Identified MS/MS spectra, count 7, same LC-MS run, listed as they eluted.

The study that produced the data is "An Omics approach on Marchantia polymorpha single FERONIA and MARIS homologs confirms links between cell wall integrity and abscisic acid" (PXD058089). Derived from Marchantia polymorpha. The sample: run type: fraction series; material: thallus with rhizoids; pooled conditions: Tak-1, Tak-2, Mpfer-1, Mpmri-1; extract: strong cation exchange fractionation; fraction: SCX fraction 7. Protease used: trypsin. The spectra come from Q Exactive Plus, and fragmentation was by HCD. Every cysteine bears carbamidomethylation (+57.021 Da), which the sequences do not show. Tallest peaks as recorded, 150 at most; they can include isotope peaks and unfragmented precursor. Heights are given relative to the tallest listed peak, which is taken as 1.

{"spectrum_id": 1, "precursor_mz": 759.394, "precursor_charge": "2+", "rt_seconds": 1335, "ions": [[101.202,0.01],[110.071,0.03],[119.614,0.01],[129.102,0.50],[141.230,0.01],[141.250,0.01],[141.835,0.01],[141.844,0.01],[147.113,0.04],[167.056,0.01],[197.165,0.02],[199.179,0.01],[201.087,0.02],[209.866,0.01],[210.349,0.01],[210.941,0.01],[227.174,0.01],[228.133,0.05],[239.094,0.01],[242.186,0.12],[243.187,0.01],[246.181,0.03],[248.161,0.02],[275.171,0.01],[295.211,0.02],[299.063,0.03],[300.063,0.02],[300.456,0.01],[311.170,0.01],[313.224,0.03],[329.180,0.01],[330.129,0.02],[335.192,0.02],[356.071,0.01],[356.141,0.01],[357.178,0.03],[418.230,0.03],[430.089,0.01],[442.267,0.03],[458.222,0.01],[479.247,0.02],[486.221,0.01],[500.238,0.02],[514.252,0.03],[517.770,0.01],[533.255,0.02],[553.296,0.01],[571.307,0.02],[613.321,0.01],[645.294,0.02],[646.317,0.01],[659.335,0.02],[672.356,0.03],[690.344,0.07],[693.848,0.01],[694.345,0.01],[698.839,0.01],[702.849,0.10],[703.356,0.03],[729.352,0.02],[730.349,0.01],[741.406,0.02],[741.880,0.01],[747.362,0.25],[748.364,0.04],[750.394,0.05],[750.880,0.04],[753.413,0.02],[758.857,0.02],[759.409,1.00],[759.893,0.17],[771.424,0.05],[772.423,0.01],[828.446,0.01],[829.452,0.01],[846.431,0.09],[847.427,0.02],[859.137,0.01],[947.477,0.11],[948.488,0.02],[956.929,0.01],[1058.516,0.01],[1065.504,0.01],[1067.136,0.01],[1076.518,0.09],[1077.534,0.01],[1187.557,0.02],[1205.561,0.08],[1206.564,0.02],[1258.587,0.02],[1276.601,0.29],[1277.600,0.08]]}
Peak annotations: 129.10 y1-H2O, 147.11 y1, 201.09 internal AE, 242.19 b2, 243.19 b2 isotope, 248.16 y2, 295.21 b3-H2O, 311.17 internal KAE-H2O, 313.22 b3, 329.18 internal KAE, 330.13 internal AEE, 335.19 y3, 442.27 b4, 458.22 internal KAEE, 479.25 y5, 553.30 b5-H2O, 571.31 b5, 672.36 b6, 690.34 y7, 693.85 y14-H2O++, 694.35 y14-H2O++ isotope, 702.85 y14++, 703.36 y14++ isotope, 729.35 y8-H2O, 730.35 y8-H2O isotope, 747.36 y8, 748.36 y8 isotope, 750.39 precursor-H2O++, 750.88 precursor-NH3++, 753.41 b7-H2O, 771.42 b7, 772.42 b7 isotope, 828.45 b8, 829.45 b8 isotope, 846.43 y9, 847.43 y9 isotope, 947.48 y10, 948.49 y10 isotope, 1058.52 y11-H2O, 1076.52 y11, 1187.56 y12-H2O, 1205.56 y12, 1206.56 y12 isotope, 1258.59 y13-H2O, 1276.60 y13, 1277.60 y13 isotope
Top hit: LKAEETVGPNGSSTK
Assignment confidence: confident, 99%
Alternatives: -
Monoisotopic mass: 1516.7733 Da
Explained intensity: 58%
From protein: Glycosyltransferase (AXG93_2145s1990, A0A176VYL1)
Observed mass: 1516.773 Da

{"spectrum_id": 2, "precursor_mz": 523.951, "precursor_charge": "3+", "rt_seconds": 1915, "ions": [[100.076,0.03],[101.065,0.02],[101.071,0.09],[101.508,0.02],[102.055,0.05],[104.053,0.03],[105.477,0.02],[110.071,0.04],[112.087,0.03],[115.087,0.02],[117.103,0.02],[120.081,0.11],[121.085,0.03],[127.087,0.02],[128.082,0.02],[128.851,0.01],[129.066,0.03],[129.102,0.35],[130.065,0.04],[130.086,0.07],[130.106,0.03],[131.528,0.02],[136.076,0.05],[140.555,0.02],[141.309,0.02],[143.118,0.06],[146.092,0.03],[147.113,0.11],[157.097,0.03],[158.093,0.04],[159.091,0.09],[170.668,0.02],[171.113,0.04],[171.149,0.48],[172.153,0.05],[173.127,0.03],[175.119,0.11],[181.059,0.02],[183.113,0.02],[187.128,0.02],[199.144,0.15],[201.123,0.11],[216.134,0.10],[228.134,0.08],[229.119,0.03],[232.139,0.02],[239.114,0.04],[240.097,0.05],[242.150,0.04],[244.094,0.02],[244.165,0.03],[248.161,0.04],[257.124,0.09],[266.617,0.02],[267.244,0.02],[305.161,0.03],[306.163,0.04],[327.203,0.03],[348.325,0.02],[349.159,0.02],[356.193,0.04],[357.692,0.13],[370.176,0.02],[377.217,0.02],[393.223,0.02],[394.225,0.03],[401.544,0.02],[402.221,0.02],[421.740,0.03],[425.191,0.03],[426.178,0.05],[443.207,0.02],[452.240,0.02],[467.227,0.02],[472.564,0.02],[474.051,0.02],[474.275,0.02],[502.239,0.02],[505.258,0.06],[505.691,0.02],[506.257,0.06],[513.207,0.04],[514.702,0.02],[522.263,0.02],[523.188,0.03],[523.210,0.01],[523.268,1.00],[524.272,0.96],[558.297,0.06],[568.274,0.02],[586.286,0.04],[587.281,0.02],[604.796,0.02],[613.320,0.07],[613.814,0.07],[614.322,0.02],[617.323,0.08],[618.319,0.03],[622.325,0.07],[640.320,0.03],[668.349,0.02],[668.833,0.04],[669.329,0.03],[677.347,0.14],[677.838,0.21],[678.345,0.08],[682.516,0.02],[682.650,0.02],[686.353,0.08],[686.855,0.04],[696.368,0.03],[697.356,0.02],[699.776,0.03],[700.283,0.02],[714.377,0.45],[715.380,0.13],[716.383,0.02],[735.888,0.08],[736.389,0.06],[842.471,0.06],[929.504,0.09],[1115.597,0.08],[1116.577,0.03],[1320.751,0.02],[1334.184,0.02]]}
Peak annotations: 101.07 Imm-Q, 129.10 y1-H2O, 130.09 y1-NH3, 130.11 y1-H2O isotope, 147.11 y1, 159.09 Imm-W, 171.15 a2, 172.15 a2 isotope, 199.14 b2, 216.13 internal SK, 228.13 internal VQ, 248.16 y2, 257.12 internal QQ, 327.20 b3, 356.19 internal VQQ, 357.69 y7++, 421.74 y8++, 443.21 internal QQW, 467.23 internal PPSNA, 558.30 y10++, 568.27 internal PPSNAT, 613.32 y11-H2O++, 613.81 y11-NH3++, 617.32 y6, 622.33 y11++, 677.35 y12-H2O++, 677.84 y12-NH3++, 678.35 y12-NH3++ isotope, 686.35 y12++, 686.86 y12++ isotope, 696.37 y7-H2O, 697.36 y7-NH3, 714.38 y7, 715.38 y7 isotope, 716.38 y7 2nd isotope, 735.89 y13++, 736.39 y13++ isotope, 842.47 y8, 929.50 y9
Top hit: VVQQWSKPPSNATK
Assignment confidence: confident, 99%
Alternatives: -
Monoisotopic mass: 1568.8311 Da
Explained intensity: 46%
From protein: L-threonate dehydrogenase (AXG93_4888s1040, A0A176VKK1)
Observed mass: 1568.831 Da

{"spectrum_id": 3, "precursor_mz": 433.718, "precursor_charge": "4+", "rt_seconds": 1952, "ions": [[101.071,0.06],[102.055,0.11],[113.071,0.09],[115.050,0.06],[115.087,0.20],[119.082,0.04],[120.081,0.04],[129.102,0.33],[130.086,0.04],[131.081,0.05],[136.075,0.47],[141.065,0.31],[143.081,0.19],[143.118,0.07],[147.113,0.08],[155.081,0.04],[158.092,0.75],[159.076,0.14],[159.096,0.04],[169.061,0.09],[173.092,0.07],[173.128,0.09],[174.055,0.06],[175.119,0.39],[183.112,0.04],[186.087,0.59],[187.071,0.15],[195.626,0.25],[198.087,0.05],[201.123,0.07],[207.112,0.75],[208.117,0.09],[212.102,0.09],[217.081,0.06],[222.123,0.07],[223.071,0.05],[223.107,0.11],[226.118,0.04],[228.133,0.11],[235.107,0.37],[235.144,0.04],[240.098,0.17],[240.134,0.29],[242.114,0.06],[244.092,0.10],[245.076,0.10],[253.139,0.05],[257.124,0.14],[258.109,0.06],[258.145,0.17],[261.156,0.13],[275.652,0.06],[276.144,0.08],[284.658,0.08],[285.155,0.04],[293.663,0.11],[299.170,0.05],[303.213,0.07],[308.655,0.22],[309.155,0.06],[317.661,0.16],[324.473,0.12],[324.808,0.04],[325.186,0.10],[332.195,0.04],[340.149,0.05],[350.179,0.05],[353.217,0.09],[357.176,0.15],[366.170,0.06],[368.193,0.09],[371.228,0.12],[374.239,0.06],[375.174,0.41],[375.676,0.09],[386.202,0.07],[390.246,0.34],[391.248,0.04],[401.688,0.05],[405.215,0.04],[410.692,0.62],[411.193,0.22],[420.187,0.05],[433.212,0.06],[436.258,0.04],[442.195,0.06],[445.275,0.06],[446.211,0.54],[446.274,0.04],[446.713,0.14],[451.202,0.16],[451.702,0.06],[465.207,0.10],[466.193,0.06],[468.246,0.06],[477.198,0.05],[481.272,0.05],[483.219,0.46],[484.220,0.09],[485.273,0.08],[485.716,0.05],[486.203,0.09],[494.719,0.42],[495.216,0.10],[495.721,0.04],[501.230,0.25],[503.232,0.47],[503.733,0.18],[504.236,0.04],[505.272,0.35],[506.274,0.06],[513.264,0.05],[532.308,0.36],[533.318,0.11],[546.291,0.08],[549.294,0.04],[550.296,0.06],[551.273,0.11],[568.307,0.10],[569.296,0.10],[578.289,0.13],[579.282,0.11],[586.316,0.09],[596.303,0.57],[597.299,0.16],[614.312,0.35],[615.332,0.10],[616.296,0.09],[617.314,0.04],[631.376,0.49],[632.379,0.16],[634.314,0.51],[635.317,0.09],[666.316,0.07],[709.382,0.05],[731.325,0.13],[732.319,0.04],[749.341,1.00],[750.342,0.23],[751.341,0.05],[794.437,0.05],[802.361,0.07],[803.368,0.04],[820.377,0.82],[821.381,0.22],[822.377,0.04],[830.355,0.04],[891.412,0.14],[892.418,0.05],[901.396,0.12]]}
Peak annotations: 101.07 Imm-Q, 102.06 a1, 115.09 internal AA-CO, 143.08 internal AA, 158.09 y1-NH3, 159.08 internal AD-CO, 159.10 y1-NH3 isotope, 175.12 y1, 186.09 internal NA, 187.07 internal AD, 195.63 y3++, 217.08 internal DE-CO, 228.13 internal IN, 240.13 b2-H2O, 242.11 b4-H2O++, 244.09 internal QD, 245.08 internal DE, 253.14 y4++, 257.12 internal NAA, 258.11 internal AAD, 258.15 b2, 299.17 internal INA, 303.21 y2, 308.66 y5-H2O++, 309.16 y5-H2O++ isotope, 317.66 y5++, 357.18 internal QDL, 366.17 y6-H2O++, 368.19 b3-H2O, 375.17 y6++, 375.68 y6++ isotope, 386.20 b3, 390.25 y3, 391.25 y3 isotope, 401.69 y7-H2O++, 410.69 y7++, 411.19 y7++ isotope, 446.21 y8++, 446.71 y8++ isotope, 483.22 b4-H2O, 484.22 b4-H2O isotope, 485.27 internal KQDL, 494.72 y9-NH3++, 501.23 b4, 503.23 y9++, 503.73 y9++ isotope, 504.24 y9++ 2nd isotope, 505.27 y4, 506.27 y4 isotope, 586.32 a5, 596.30 b5-H2O, 614.31 b5, 634.31 y5, 635.32 y5 isotope, 709.38 b6-H2O, 731.33 y6-H2O, 732.32 y6-NH3, 749.34 y6, 750.34 y6 isotope, 751.34 y6 2nd isotope, 802.36 y7-H2O, 803.37 y7-H2O isotope, 820.38 y7, 821.38 y7 isotope, 822.38 y7 2nd isotope, 891.41 y8, 892.42 y8 isotope
Top hit: EKQDLINAADEDSKR
Assignment confidence: confident, 99%
Alternatives: -
Monoisotopic mass: 1730.8435 Da
Explained intensity: 62%
From protein: ATP synthase subunit b, chloroplastic (atpF, P06291)
Observed mass: 1730.843 Da

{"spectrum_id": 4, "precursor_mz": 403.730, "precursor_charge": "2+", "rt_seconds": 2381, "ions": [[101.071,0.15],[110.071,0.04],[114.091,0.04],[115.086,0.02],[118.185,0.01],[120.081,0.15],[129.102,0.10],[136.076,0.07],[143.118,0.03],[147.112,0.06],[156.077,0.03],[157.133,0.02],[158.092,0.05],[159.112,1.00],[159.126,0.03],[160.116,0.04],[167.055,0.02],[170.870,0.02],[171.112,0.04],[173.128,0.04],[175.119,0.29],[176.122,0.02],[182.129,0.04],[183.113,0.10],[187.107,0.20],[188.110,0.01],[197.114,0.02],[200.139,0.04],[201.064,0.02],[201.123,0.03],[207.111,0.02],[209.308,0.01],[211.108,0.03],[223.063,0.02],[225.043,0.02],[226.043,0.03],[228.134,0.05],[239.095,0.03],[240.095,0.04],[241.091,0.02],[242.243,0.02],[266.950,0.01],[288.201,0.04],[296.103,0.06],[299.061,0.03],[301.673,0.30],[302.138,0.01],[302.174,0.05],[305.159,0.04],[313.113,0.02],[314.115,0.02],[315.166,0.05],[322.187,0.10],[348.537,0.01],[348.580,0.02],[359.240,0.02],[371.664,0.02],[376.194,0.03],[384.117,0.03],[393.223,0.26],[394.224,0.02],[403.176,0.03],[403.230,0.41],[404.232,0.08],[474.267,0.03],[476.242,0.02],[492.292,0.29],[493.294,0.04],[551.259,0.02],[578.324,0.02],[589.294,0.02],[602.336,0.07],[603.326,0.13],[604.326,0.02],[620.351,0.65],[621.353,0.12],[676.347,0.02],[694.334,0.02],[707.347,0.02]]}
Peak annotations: 101.07 Imm-Q, 120.08 Imm-F, 143.12 internal VA-CO, 158.09 y1-NH3, 159.11 a2, 160.12 a2 isotope, 171.11 internal VA, 175.12 y1, 176.12 y1 isotope, 187.11 b2, 188.11 b2 isotope, 200.14 internal VQ-CO, 228.13 internal VQ, 305.16 y2-NH3, 315.17 b3, 322.19 y2, 376.19 y3-NH3, 393.22 y3, 394.22 y3 isotope, 492.29 y4, 493.29 y4 isotope, 603.33 y5-NH3, 604.33 y5-NH3 isotope, 620.35 y5, 621.35 y5 isotope
Top hit: SVQVAFR
Assignment confidence: confident, 98%
Alternatives: -
Monoisotopic mass: 805.4446 Da
Explained intensity: 62%
Observed mass: 805.445 Da

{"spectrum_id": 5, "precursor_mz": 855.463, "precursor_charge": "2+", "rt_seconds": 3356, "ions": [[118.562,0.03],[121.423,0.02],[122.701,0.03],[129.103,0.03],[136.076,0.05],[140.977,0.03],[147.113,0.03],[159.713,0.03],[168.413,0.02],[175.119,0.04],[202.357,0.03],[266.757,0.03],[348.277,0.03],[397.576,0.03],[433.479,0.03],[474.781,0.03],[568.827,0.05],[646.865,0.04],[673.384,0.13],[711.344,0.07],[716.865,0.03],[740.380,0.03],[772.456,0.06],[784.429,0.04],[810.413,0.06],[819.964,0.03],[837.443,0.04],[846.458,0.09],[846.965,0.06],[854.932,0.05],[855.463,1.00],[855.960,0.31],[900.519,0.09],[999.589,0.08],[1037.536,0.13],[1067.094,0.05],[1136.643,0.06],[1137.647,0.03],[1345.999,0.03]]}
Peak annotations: 129.10 y1-H2O, 147.11 y1, 568.83 y11++, 646.87 y13++, 673.38 y7, 711.34 b8, 716.87 b16-H2O++, 772.46 y8, 784.43 y16++, 810.41 b9, 846.46 precursor-H2O++, 846.97 precursor-H2O++ isotope, 855.46 precursor++, 855.96 precursor++ isotope, 900.52 y9, 999.59 y10, 1037.54 b11, 1136.64 y11, 1137.65 y11 isotope
Top hit: AATSSGVHVQVPAASSLK
Assignment confidence: fairly confident, 90%
Alternatives: -
Monoisotopic mass: 1708.9108 Da
Explained intensity: 78%
Observed mass: 1708.911 Da

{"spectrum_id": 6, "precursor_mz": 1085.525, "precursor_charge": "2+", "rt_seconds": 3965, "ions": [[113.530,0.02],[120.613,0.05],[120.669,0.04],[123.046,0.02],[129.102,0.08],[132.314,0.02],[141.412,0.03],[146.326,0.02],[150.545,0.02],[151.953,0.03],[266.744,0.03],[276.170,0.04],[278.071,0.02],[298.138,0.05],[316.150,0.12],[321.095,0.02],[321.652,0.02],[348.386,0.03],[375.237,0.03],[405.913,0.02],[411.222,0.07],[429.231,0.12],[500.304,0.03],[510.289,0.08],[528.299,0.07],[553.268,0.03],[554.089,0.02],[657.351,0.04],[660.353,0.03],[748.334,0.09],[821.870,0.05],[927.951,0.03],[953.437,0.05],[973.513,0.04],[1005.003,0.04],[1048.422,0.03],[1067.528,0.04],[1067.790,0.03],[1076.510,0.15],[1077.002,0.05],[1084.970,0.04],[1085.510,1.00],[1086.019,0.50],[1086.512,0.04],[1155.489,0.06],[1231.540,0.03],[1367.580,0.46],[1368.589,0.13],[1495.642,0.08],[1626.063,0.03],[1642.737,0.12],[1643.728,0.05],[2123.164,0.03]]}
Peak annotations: 276.17 internal FK, 298.14 b3-H2O, 316.15 b3, 375.24 internal VFK, 411.22 b4-H2O, 429.23 b4, 500.30 a5, 510.29 b5-H2O, 528.30 b5, 553.27 y5, 657.35 b6-H2O, 748.33 y14++, 821.87 y15++, 927.95 y17++, 953.44 y9, 1076.51 precursor-H2O++, 1085.51 precursor++, 1086.02 precursor++ isotope, 1086.51 precursor++ 2nd isotope, 1155.49 y11, 1367.58 y13, 1368.59 y13 isotope, 1642.74 y15, 1643.73 y15 isotope
Top hit: ESVLVFKPDSDQGTNGYTGR
Assignment confidence: fairly confident, 90%
Alternatives: -
Monoisotopic mass: 2169.0338 Da
Explained intensity: 78%
Observed mass: 2169.035 Da

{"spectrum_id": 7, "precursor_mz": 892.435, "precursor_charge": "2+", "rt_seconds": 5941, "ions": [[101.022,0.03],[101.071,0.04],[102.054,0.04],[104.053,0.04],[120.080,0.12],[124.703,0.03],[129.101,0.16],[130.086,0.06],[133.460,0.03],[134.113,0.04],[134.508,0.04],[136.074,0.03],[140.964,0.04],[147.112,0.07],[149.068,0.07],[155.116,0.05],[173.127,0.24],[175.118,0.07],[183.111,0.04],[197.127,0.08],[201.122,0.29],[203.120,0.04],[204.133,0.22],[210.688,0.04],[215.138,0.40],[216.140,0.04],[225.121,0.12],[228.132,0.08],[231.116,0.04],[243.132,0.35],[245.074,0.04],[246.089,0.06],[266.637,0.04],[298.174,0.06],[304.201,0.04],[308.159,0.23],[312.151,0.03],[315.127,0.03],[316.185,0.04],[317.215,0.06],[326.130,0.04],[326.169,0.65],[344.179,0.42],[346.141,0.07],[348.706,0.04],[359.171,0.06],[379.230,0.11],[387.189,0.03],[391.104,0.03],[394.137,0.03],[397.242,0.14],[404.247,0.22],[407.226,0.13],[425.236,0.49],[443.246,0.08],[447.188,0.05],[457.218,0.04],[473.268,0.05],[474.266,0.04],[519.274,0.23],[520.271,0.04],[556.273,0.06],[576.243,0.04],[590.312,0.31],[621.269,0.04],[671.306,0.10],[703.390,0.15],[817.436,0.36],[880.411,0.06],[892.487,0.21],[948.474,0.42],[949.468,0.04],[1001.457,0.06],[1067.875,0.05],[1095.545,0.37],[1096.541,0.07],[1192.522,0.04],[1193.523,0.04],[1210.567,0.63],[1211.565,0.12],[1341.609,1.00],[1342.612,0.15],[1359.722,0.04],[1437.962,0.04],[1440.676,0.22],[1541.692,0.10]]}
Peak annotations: 102.05 a1, 104.05 Imm-M, 120.08 Imm-F, 129.10 y1-H2O, 130.09 y1-NH3, 147.11 y1, 173.13 internal TV-CO, 183.11 internal TV-H2O, 201.12 internal TV, 203.12 internal VM-CO, 204.13 y2, 215.14 a2, 216.14 a2 isotope, 225.12 b2-H2O, 228.13 internal NI, 231.12 internal VM, 243.13 b2, 246.09 internal MN, 316.19 a3, 317.22 y3, 326.17 b3-H2O, 344.18 b3, 346.14 internal VMD, 359.17 internal MNI, 404.25 y4, 425.24 b4-H2O, 443.25 b4, 447.19 internal TVMD, 519.27 y5, 556.27 b5-H2O, 590.31 y6, 671.31 y12++, 703.39 y7, 817.44 y8, 948.47 y9, 1095.55 y10, 1096.54 y10 isotope, 1210.57 y11, 1211.57 y11 isotope, 1341.61 y12, 1342.61 y12 isotope, 1440.68 y13
Top hit: ELTVMDFMNIADSLGK
Assignment confidence: confident, 99%
Alternatives: -
Monoisotopic mass: 1782.8532 Da
Explained intensity: 77%
From protein: CBS domain-containing protein (AXG93_59s1100, A0A176W4Y9)
Observed mass: 1782.855 Da